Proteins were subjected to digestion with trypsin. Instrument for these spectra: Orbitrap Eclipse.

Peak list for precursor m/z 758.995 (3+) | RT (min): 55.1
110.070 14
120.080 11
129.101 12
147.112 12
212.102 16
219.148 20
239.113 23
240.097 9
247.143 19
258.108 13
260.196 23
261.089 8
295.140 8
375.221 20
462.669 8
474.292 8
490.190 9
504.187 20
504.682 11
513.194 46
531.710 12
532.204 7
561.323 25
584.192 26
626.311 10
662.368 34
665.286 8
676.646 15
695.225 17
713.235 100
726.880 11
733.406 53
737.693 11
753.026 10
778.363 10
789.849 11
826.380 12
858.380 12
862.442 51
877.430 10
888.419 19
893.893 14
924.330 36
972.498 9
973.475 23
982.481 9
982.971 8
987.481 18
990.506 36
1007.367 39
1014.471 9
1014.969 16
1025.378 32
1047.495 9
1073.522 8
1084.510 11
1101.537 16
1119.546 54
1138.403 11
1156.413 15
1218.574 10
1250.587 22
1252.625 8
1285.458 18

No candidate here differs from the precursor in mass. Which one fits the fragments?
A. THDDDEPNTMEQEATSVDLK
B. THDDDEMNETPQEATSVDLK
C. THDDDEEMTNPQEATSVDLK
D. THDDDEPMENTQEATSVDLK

Answer: A (THDDDEPNTMEQEATSVDLK). Matched b and y ions by option: 20 for A, 13 for B, 13 for C and 13 for D.

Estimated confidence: confident
Peaks accounted for:
* 110.070 = imm H
* 129.101 = y(1)-H2O
* 147.112 = y(1)
* 212.102 = int PN
* 239.113 = b(2)
* 240.097 = int EQ-H2O
* 258.108 = int EQ
* 260.196 = y(2)
* 261.089 = int ME
* 375.221 = y(3)
* 462.669 = b(8)^2
* 474.292 = y(4)
* 504.187 = b(9)-H2O^2
* 504.682 = b(9)-NH3^2
* 513.194 = b(9)^2
* 561.323 = y(5)
* 584.192 = b(5)
* 662.368 = y(6)
* 695.225 = b(6)-H2O
* 713.235 = b(6)
* 733.406 = y(7)
* 862.442 = y(8)
* 924.330 = b(8)
* 972.498 = y(9)-H2O
* 973.475 = y(9)-NH3
* 990.506 = y(9)
* 1007.367 = b(9)-H2O
* 1025.378 = b(9)
* 1101.537 = y(10)-H2O
* 1119.546 = y(10)
* 1138.403 = b(10)-H2O
* 1156.413 = b(10)
* 1250.587 = y(11)
* 1285.458 = b(11)